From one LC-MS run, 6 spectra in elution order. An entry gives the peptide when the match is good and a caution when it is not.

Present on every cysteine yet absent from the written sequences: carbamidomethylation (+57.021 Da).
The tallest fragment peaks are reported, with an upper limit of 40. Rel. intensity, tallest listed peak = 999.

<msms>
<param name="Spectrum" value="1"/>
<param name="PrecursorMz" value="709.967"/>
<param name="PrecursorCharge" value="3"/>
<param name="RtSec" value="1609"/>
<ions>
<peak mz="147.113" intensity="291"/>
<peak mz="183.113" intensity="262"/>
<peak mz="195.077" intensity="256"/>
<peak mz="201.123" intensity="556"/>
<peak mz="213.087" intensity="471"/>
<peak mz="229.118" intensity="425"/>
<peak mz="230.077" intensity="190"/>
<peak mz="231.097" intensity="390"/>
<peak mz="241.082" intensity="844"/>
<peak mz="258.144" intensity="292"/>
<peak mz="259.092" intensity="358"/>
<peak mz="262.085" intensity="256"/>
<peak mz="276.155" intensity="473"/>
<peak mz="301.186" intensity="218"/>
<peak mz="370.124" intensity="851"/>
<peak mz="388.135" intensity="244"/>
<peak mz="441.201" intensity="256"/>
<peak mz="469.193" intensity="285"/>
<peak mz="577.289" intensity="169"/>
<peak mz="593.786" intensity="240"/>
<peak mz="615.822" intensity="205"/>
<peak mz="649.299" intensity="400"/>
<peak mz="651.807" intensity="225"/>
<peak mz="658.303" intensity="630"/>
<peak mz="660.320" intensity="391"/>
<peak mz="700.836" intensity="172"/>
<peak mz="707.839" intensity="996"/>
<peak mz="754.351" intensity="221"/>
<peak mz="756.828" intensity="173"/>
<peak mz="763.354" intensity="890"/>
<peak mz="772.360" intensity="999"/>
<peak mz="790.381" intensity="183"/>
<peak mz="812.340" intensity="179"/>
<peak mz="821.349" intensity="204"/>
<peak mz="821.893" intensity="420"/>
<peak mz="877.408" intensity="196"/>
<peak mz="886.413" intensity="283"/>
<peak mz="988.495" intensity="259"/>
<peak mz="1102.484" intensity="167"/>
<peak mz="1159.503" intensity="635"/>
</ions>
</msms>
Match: EEEVEVES(+79.97)EPEKKDDEK
Estimated probability: 95%
Also possible: nothing close
Chemical formula: C84H135N20O42P; Cleavages seen: 7 of 16; Protein: Heat shock protein 90 (GL50803_0098054, A0A644F9H9); Residues the ladder does not order: V6-E9, P10-D15
Peak assignments: y_1 (147.11), EV-CO internal (201.12), EV internal (229.12), a_2 (231.10), b_2-H2O (241.08), y_2-H2O (258.14), b_2 (259.09), y_2 (276.16), b_3-H2O (370.12), b_3 (388.14), b_4-H2O (469.19), y_10-H3PO4++ (593.79), y_11-H3PO4++ (658.30), y_12-H3PO4++ (707.84), y_12++ (756.83), y_13-H3PO4++ (772.36), y_13-H2O++ (812.34), y_13++ (821.35), y_14-H3PO4++ (821.89), y_15-H3PO4++ (886.41), y_8 (988.50)

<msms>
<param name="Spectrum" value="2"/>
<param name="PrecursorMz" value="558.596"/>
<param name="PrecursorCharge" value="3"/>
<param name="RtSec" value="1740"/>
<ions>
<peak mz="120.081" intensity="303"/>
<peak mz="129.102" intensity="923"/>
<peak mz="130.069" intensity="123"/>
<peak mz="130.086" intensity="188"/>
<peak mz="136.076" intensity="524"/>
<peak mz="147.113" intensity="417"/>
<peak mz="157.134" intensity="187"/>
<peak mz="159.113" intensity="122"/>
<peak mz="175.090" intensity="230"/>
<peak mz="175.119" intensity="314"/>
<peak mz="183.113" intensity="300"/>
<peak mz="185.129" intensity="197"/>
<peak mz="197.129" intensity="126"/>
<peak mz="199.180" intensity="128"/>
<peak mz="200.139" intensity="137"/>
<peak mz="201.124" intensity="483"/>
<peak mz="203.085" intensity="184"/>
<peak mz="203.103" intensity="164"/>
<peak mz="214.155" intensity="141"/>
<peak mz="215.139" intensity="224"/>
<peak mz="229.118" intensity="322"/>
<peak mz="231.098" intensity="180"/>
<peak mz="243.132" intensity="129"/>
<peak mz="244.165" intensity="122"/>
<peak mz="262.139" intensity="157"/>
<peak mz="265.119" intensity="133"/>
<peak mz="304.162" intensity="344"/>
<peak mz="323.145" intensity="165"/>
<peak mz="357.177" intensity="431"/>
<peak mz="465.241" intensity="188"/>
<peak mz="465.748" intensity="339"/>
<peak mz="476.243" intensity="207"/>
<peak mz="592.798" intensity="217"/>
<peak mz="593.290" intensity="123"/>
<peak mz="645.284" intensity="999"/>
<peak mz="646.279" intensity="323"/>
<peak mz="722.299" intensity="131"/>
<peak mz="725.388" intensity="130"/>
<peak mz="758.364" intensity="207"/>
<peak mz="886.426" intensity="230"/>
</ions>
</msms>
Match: FKDTDDPEDSTFKK isolated at M+1
Estimated probability: 60%
Also possible: nothing close
Peak assignments: imm. F (120.08), y_1-H2O (129.10), y_1-NH3 (130.09), y_1 (147.11), y_8++ (476.24), b_6 (722.30), y_6 (725.39)

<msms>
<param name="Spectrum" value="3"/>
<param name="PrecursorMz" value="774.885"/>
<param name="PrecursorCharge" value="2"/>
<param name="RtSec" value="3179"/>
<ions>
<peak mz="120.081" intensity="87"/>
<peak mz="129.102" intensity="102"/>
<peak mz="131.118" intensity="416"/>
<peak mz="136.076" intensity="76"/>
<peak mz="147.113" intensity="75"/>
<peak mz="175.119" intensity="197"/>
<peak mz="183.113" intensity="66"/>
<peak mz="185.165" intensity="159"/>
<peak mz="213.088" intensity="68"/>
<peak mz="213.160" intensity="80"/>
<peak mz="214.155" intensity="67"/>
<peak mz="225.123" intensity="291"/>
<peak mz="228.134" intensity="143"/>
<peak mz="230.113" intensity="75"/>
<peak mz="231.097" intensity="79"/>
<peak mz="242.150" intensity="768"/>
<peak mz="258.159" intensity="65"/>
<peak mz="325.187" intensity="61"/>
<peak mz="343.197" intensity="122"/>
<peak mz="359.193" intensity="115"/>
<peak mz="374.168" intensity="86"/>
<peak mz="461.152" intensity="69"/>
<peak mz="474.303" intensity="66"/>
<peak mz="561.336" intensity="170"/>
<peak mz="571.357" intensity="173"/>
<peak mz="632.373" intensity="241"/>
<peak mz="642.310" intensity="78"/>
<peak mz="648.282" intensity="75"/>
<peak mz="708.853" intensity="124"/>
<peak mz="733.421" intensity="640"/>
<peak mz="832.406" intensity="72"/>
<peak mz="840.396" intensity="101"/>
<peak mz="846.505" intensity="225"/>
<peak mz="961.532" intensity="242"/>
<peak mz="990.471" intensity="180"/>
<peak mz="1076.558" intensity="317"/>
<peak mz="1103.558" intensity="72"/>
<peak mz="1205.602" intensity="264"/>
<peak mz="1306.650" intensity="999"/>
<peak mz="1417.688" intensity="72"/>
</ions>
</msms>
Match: LNSELGTAINEEEK isolated at M+2
Estimated probability: 90%
Also possible: nothing close
Chemical formula: C64H107N17O27; Cleavages seen: 6 of 13; Protein: Coiled-coil protein (GL50803_0016039, A0A644F389); Residues the ladder does not order: L1-N2, S3-E4, G6-T7, A8-I9, N10-E13
Peak assignments: y_1-H2O (129.10), y_1 (147.11), b_2 (228.13), y_5 (648.28), y_7 (832.41), y_9 (990.47), y_10 (1103.56)

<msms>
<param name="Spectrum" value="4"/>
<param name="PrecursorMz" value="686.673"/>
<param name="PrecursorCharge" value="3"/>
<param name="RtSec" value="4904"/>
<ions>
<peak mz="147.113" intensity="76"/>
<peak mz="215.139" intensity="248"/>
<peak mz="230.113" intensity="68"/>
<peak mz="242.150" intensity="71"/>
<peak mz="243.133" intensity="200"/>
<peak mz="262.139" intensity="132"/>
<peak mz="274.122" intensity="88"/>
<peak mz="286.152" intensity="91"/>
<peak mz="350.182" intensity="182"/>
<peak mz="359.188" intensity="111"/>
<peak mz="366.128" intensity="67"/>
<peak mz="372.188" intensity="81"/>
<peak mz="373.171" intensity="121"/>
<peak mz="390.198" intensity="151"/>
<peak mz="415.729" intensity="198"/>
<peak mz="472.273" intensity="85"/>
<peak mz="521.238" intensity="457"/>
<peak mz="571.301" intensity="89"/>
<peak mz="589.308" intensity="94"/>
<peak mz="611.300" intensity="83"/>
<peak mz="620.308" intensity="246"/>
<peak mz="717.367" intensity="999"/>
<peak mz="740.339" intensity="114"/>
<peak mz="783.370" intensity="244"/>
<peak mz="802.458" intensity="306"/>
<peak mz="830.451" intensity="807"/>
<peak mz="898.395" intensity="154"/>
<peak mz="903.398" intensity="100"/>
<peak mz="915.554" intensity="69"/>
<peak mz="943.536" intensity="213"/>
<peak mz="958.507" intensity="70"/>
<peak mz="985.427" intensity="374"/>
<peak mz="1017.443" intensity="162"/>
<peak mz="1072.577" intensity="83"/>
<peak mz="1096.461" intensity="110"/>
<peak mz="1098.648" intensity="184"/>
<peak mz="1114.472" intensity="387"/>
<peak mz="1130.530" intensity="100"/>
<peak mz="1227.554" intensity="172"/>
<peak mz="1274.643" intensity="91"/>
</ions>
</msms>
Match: RPSFTQILESDYVMQDK isolated at M+1
Estimated probability: 99%
Also possible: nothing close
Chemical formula: C90H141N23O30S; Cleavages seen: 12 of 16; Protein: non-specific serine/threonine protein kinase (GL50803_0016235, A0A644FBG0); Residues the ladder does not order: R1-T5
Peak assignments: y_1 (147.11), LE-CO internal (215.14), TQ internal (230.11), QI internal (242.15), LE internal (243.13), y_2 (262.14), b_5-H2O++ (286.15), b_6-H2O++ (350.18), b_6++ (359.19), SDY internal (366.13), y_3-H2O (372.19), y_3-NH3 (373.17), y_3 (390.20), b_7++ (415.73), b_8++ (472.27), y_4 (521.24), b_5-H2O (571.30), b_5 (589.31), y_5 (620.31), b_6 (717.37), y_6 (783.37), a_7 (802.46), b_7 (830.45), y_7 (898.40), b_8 (943.54), y_8 (985.43), b_9 (1072.58), y_9-H2O (1096.46), y_9 (1114.47), y_10 (1227.55), b_11 (1274.64)

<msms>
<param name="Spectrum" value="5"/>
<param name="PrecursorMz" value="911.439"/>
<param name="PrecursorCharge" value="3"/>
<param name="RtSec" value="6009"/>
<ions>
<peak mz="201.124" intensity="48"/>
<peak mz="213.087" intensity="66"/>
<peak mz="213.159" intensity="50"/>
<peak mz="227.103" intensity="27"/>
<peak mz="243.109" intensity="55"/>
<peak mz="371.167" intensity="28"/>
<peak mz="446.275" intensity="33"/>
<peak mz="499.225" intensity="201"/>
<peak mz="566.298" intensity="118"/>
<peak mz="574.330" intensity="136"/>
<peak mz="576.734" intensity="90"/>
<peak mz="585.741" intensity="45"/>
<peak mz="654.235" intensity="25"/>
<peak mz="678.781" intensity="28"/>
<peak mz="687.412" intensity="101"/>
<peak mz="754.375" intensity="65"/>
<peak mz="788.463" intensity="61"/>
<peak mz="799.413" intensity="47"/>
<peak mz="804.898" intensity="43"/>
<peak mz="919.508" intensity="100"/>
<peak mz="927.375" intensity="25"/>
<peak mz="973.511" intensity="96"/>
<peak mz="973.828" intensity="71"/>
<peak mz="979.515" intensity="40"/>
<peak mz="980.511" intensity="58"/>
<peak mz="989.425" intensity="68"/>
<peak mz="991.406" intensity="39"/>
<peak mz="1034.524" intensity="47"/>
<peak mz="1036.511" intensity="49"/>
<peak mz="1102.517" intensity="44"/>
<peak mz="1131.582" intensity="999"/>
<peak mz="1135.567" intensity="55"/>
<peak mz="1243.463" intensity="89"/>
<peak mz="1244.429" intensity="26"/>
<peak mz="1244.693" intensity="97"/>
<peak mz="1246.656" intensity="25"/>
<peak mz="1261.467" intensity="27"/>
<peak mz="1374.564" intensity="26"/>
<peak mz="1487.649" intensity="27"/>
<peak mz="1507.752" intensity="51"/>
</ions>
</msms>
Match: NQQQPDSESCSLLIPDMTIGAIASR isolated at M+1
Estimated probability: 99%
Also possible: nothing close
Chemical formula: C112H187N33O42S2; Cleavages seen: 14 of 24; Protein: Ankyrin repeat protein 1 (GL50803_0033660, A8BBW8); Residues the ladder does not order: N1-Q2, P5-E8, S9-S11, G20-A21, I22-R25
Peak assignments: SL internal (201.12), PD internal (213.09), b_2 (243.11), b_3 (371.17), y_4 (446.28), b_4 (499.23), y_11++ (566.30), y_6 (574.33), y_7 (687.41), y_8 (788.46), y_9 (919.51), b_8 (927.38), y_10 (1034.52), y_11 (1131.58), b_11-H2O (1243.46), b_11-NH3 (1244.43), b_11 (1261.47), b_12 (1374.56), b_13 (1487.65)

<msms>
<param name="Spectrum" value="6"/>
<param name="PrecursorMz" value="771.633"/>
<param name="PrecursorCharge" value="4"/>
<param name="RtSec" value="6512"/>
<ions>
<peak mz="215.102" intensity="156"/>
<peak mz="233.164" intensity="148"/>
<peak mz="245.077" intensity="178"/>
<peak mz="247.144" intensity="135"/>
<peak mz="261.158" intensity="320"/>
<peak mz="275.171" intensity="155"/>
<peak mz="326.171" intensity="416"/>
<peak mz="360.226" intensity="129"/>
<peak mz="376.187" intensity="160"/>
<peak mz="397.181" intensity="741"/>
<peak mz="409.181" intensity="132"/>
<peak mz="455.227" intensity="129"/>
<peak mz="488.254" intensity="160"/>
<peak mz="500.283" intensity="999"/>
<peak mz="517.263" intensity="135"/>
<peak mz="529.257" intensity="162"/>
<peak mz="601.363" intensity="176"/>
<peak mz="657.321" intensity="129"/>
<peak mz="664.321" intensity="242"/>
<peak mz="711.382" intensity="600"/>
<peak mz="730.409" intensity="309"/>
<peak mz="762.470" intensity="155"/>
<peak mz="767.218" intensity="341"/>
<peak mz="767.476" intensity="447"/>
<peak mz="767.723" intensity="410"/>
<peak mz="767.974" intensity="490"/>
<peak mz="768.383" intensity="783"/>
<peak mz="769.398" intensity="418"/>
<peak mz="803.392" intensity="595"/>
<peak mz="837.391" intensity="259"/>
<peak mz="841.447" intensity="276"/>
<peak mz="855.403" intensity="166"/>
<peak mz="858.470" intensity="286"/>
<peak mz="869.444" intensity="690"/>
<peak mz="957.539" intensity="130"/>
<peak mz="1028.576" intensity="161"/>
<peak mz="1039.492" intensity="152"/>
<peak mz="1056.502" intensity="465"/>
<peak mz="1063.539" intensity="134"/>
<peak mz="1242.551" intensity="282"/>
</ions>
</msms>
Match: ADLTGAQLDGNPLDVVFLDEETGPNPQQK isolated at M+2
Estimated probability: 90%
Also possible: nothing close
Chemical formula: C133H209N35O49; Cleavages seen: 8 of 28; Protein: RNA recognition motif-containing protein (GL50803_008250, A8B6T1); Residues the ladder does not order: A1-A6, L8-N11, P12-L18, D19-E21, T22-G23, P24-N25, P26-Q27, Q28-K29
Peak assignments: y_2 (275.17), PLD internal (326.17), VFL internal (360.23), y_7-NH3++ (376.19), y_4 (500.28), b_6 (529.26), b_7 (657.32), y_6 (711.38), y_8 (869.44), b_11 (1056.50), y_11 (1242.55)

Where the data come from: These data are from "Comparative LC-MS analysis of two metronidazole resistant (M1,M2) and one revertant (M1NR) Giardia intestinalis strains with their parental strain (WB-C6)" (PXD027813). Derived from Giardia lamblia ATCC 50803. Sample details: material: trophozoite cells; medium: TYI-S-33; strain: WB-C6; genotype: parental, metronidazole sensitive. Digestion: trypsin. Instrument used: Q Exactive Plus. Fragmentation used: HCD.